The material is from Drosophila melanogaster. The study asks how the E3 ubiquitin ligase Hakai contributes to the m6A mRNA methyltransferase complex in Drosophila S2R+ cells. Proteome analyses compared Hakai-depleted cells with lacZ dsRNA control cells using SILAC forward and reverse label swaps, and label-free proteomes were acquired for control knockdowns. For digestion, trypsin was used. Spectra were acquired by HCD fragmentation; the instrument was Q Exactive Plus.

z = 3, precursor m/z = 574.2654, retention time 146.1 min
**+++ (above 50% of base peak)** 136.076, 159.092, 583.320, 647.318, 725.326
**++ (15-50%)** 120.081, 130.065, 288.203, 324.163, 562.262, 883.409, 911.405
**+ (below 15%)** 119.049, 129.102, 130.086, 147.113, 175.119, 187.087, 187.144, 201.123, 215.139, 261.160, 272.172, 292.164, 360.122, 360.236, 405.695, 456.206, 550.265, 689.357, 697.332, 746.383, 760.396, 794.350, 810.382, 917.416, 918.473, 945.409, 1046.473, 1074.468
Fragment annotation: y1+ 175.119, y2+ 288.203, y4+ 550.265, y5+ 647.318, y5++ 324.163, y6+ 810.382, y6++ 405.695, b4+ 562.262, b5+ 725.326, b6+ 911.405, b6++ 456.206, b7+ 1074.468, y5-CH4SO+ 583.320, y5-CH4SO++ 292.164, y6-CH4SO+ 746.383, a5+ 697.332, a6+ 883.409, a7+ 1046.473, int PM[Oxidation]D 360.122, F immonium 120.081, Y immonium 136.076, W immonium 159.092
Peptide: REFEYWYPM[Oxidation]DLR, 99%
Mods: oxidation on M9
Elemental formula: C80H109N19O22S
Monoisotopic mass: 1719.7715 Da
Precursor error: +1.7 ppm
Explained intensity: 85%
Cleavages seen: 7 of 11
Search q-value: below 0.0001